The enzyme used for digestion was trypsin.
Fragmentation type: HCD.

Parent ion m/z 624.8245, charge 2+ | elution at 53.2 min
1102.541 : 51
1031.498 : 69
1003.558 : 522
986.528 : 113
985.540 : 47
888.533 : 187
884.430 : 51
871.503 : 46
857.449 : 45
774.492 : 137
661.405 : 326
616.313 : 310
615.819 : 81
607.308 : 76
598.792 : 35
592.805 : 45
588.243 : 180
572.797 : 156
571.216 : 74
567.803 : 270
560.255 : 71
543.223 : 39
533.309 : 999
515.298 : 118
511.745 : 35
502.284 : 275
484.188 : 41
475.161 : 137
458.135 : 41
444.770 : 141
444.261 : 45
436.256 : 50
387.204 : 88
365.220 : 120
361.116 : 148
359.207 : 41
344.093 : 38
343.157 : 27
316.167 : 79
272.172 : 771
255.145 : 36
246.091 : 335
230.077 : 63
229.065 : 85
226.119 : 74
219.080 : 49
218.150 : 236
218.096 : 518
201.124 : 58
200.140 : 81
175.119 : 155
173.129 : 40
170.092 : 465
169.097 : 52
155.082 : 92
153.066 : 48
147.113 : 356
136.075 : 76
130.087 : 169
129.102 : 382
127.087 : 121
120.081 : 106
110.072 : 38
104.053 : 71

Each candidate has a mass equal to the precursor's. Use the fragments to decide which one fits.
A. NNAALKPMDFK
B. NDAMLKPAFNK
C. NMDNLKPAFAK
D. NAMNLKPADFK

C, that is, NMDNLKPAFAK.

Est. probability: 99%
Peaks accounted for: 147.113 (y(1) +K), 218.150 (y(2) +A), 365.220 (y(3) +F), 436.256 (y(4) +A), 533.309 (y(5) +P), 661.405 (y(6) +K), 774.492 (y(7) +L), 888.533 (y(8) +N), 444.770 (y(8)^2), 1003.558 (y(9) +D), 502.284 (y(9)^2), 567.803 (y(10)^2 +M), 246.091 (b(2) +NM), 361.116 (b(3) +D), 475.161 (b(4) +N), 588.243 (b(5) +L), 884.430 (b(8) +KPA), 1031.498 (b(9) +F), 1102.541 (b(10) +A), 129.102 (y(1)-18), 130.087 (y(1)-17), 200.140 (y(2)-18), 201.124 (y(2)-17), 871.503 (y(8)-17), 985.540 (y(9)-18), 986.528 (y(9)-17), 229.065 (b(2)-17), 344.093 (b(3)-17), 458.135 (b(4)-17), 571.216 (b(5)-17), 218.096 (a(2)), 615.819 (p-18^2), 616.313 (p-17^2), 169.097 (internal PA), 230.077 (internal DN), 316.167 (internal PAF), 387.204 (internal PAFA), 444.261 (internal KPAF), 104.053 (Imm-M), 120.081 (Imm-F)